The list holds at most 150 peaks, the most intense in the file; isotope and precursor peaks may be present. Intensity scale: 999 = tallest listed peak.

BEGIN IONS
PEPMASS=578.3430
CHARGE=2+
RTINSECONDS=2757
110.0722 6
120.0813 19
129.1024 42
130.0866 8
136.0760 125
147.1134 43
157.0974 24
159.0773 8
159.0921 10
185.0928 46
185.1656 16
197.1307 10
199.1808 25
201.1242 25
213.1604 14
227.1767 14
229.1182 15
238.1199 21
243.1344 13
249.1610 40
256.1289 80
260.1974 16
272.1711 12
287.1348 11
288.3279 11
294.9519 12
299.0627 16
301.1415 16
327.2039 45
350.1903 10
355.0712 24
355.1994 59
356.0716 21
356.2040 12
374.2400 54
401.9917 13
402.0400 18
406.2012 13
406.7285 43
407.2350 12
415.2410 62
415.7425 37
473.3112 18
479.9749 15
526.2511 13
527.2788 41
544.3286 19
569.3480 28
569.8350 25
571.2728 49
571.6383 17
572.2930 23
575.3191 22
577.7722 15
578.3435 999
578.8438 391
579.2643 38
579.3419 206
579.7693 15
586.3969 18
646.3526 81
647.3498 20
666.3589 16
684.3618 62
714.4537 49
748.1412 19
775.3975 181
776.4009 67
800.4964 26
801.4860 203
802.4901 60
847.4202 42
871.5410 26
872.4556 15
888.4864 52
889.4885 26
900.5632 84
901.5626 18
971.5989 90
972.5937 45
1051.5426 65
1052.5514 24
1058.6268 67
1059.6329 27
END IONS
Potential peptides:
#1 PSAVSQLVNLK	firm
Modifications: none | Share of listed intensity explained: 62% | Bond coverage: 10 of 10 | Source protein: Volume-regulated anion channel subunit LRRC8B (LRRC8B, Q6P9F7) | Position in protein: 456-466 | Species: Homo sapiens | Observed mass: 1154.671 Da | Stretches of unproven order: none
Assigned peaks: 147.11 (y1 +K), 260.20 (y2 +L), 374.24 (y3 +N), 473.31 (y4 +V), 586.40 (y5 +L), 714.45 (y6 +Q), 801.49 (y7 +S), 900.56 (y8 +V), 971.60 (y9 +A), 1058.63 (y10 +S), 185.09 (b2 +PS), 256.13 (b3 +A), 355.20 (b4 +V), 129.10 (y1-H2O), 130.09 (y1-NH3), 238.12 (b3-H2O), 157.10 (a2), 327.20 (a4), 569.84 (p-NH3++), 578.34 (p++), 356.20 (b4 isotope), 578.84 (p++ isotope), 579.34 (p++ 2nd isotope), 802.49 (y7 isotope), 901.56 (y8 isotope), 972.59 (y9 isotope), 1059.63 (y10 isotope)

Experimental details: Biological source: Homo sapiens. Fragmentation technique: HCD.